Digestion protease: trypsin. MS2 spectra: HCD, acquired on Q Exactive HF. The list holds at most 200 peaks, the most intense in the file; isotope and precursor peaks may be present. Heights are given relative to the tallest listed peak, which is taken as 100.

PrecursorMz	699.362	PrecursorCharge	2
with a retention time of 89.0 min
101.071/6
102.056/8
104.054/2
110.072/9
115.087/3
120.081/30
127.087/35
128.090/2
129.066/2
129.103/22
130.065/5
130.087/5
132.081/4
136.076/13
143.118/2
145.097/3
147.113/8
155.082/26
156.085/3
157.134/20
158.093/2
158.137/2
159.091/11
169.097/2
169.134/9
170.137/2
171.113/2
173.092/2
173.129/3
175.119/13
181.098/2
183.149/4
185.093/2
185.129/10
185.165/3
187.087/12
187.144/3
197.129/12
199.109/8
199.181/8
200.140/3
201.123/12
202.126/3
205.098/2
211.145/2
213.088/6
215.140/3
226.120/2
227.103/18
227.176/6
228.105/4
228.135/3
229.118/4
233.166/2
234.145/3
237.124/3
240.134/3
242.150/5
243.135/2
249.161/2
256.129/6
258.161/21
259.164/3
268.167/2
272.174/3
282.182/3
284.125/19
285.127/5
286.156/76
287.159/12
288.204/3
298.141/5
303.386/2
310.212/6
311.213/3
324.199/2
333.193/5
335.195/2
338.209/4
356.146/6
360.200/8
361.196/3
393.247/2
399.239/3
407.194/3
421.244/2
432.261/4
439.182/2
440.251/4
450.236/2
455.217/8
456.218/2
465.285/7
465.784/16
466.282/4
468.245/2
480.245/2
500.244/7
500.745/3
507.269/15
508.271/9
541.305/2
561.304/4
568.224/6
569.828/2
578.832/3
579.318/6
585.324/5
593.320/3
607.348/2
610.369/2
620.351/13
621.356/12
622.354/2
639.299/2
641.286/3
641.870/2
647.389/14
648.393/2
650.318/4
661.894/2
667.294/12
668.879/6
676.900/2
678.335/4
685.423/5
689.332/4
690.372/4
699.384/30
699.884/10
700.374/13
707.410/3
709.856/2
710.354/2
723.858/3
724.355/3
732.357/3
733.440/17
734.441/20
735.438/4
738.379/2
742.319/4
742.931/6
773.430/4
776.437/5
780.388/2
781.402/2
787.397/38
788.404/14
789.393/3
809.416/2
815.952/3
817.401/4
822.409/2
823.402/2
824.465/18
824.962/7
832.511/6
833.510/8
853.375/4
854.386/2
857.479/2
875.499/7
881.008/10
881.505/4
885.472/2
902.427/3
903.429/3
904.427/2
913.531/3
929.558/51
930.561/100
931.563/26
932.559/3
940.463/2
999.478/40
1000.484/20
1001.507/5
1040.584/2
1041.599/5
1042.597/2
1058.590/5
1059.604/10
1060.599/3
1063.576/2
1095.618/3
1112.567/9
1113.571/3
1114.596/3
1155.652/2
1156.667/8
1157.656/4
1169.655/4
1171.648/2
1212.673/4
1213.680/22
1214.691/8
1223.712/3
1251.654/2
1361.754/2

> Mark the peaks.
102.056 is imm E | 129.103 is y1-H2O | 130.087 is y1-NH3 | 147.113 is y1 | 159.091 is imm W | 258.161 is a2 | 259.164 is a2+i | 286.156 is b2 | 287.159 is b2+i | 333.193 is y2 | 356.146 is int(PEE) | 399.239 is b3 | 432.261 is y3 | 439.182 is int(PDPE) | 455.217 is int(PEEV) | 456.218 is int(PEEV)+i | 500.244 is y8(2+) | 500.745 is y8(2+)+i | 561.304 is y4 | 568.224 is int(PDPEE) | 667.294 is int(PDPEEV) | 787.397 is y6 | 788.404 is y6+i | 902.427 is y7 | 903.429 is y7+i | 904.427 is y7+2i | 999.478 is y8 | 1000.484 is y8+i | 1112.567 is y9 | 1113.571 is y9+i

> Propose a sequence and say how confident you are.
VWIPDPEEVWK [confident, 99%]

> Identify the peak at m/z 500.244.
m/z 500.244: y8(2+), the last 8 residues (PDPEEVWK), charge 2+.

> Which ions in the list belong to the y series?
y1, y2, y3, y4, y6, y7, y8 and y9.